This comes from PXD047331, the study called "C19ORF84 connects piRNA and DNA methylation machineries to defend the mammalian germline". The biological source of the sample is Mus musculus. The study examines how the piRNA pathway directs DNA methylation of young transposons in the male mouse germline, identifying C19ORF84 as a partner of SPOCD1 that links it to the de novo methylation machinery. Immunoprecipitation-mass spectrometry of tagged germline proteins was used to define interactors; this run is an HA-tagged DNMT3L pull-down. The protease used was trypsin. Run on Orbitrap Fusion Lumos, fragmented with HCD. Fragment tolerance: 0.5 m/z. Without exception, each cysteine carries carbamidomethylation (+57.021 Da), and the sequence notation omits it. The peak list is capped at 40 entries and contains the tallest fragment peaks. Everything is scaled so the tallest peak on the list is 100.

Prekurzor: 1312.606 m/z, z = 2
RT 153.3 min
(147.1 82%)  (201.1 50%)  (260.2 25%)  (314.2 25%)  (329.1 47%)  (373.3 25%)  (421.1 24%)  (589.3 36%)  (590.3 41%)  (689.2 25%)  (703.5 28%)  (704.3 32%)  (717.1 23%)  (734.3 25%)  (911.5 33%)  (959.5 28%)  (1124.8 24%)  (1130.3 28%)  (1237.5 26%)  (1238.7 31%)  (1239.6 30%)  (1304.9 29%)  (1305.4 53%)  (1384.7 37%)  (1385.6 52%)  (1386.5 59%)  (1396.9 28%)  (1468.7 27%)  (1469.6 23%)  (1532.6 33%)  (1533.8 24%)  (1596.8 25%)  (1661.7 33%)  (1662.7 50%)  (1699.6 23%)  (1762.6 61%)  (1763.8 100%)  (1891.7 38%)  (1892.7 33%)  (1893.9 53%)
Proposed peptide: ELAEQYETEM[+15.9949]FDYEQLSELLK
Certainty: 90%
Chemical formula: C116H174N24O43S
Monoisotopic mass: 2623.1887 Da
Matched intensity: 23%
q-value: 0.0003
From protein: Dedicator of cytokinesis protein 1 (Dock1, Q8BUR4)
Protein positions: 1299-1319
Precursor neutral mass: 2623.197 Da
Order not shown by the fragments: E1-A3, E4-Y6, E7-M10, D12-Y13, E14-L16, S17-E18
Ion assignments: y1 = 147.1, y2 = 260.2, b3 = 314.2, y3 = 373.3, y5 = 589.3, b6-NH3 = 717.1, b6 = 734.3, y8 = 959.5, y10 = 1237.5, y11 = 1384.7